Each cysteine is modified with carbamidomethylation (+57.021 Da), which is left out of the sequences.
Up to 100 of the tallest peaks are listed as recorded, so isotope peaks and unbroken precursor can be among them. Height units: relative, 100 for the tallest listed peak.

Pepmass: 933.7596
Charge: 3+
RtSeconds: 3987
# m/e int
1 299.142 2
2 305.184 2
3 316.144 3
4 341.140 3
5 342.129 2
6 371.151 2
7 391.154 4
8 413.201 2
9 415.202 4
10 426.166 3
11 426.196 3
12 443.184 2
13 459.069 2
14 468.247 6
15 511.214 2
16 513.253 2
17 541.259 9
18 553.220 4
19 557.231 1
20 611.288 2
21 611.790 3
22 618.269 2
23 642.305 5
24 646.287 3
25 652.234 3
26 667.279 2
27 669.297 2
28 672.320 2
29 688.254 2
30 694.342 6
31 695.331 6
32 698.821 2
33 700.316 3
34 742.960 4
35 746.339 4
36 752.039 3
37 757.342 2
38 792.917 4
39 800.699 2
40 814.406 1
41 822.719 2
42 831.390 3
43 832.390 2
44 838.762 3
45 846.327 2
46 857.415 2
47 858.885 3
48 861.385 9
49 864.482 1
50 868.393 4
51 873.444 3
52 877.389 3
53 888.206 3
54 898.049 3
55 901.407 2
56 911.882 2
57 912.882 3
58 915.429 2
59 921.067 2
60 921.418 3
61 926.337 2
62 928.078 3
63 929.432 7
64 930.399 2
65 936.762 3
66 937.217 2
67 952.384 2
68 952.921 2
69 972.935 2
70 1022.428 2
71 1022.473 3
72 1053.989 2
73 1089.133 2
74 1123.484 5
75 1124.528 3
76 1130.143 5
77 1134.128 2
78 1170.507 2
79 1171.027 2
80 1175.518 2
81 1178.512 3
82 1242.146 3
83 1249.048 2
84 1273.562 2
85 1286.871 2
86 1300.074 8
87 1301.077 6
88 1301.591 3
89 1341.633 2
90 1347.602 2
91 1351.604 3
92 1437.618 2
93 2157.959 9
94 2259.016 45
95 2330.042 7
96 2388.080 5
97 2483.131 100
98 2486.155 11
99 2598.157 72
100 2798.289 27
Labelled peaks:
305.184,y3
468.247,y4
299.142,y5++
694.342,y6
831.390,y7
1123.484,y9
611.790,y10++
698.821,y12++
2157.959,y19
2259.016,y20
2330.042,y21
1300.074,y24++
316.144,b3
413.201,b4
541.259,b6
642.305,b7
757.342,b8
928.078,p-NH3+++
832.390,y7 M+1
Putative peptide: VTDPGATDVN(+0.98)LDGFSSVYEHPEYSAK
Match probability: 0.65
Measured neutral mass: 2798.257 Da

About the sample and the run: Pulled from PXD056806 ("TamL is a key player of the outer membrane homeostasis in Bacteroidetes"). Material from Flavobacterium johnsoniae was analysed. Sample conditions: medium: CYE medium. The proteins were cleaved with trypsin. Source instrument: timsTOF Pro.